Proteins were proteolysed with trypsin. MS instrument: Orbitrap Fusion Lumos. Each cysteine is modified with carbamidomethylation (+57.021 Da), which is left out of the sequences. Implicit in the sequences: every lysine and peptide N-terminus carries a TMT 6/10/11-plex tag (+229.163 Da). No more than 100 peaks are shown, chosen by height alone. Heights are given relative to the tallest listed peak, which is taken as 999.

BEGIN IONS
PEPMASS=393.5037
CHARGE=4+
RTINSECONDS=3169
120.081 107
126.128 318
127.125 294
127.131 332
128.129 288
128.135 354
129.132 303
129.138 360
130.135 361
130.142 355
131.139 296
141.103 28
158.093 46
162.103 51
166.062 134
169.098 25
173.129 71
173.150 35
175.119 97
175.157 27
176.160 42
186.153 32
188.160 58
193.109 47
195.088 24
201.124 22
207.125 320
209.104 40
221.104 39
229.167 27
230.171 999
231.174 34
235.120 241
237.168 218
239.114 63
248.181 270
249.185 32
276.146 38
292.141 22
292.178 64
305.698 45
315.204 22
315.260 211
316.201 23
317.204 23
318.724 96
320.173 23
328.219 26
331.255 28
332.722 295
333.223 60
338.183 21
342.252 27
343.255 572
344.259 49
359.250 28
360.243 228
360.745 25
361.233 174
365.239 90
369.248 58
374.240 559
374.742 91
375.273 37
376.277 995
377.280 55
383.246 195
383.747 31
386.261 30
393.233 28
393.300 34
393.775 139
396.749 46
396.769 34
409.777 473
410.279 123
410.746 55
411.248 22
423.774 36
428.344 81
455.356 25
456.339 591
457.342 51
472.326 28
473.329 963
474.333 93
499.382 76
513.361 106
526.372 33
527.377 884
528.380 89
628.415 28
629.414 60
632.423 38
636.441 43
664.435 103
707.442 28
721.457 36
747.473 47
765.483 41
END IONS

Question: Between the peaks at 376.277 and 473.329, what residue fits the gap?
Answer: The gap is 97.052, which matches proline (P), residue mass 97.053.

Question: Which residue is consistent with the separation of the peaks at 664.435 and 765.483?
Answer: For a gap of 101.048, the match is threonine (T), with residue mass 101.048.

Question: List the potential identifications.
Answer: LLAHTVPHPK, almost certain

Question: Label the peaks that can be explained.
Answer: 230.171 (intact tag), 376.277 (y1), 473.329 (y2), 527.377 (b3), 456.339 (b2), 343.255 (b1), 374.240 (b5-H2O++), 130.135 (tag reporter), 129.138 (tag reporter), 130.142 (tag reporter), 128.135 (tag reporter), 127.131 (tag reporter), 207.125 (int. PH-CO), 126.128 (tag reporter), 129.132 (tag reporter), 131.139 (tag reporter), 332.722 (b4++), 127.125 (tag reporter), 128.129 (tag reporter), 235.120 (int. PH), 237.168 (y2++), 315.260 (a1), 383.246 (b5++), 664.435 (b4), 474.333 (y2 13C), 374.742 (b5-H2O++ 13C), 528.380 (b3 13C), 428.344 (a2), 499.382 (a3), 173.129 (int. TV-CO), 239.114 (int. HT), 333.223 (b4++ 13C), 377.280 (y1 13C), 457.342 (b2 13C), 344.259 (b1 13C), 747.473 (b5-H2O), 305.698 (y3++), 636.441 (a4), 765.483 (b5), 209.104 (int. AH), 221.104 (int. HT-H2O), 423.774 (b6-H2O++), 231.174 (intact tag 13C), 383.747 (b5++ 13C), 359.250 (y1-NH3), 707.442 (y4), 320.173 (int. HTV-H2O), 201.124 (int. TV), 338.183 (int. HTV)

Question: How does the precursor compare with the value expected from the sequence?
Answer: Referenced to the computed m/z of 393.5013, the error is +6.1 ppm.

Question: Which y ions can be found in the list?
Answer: y1, y2, y3 and y4.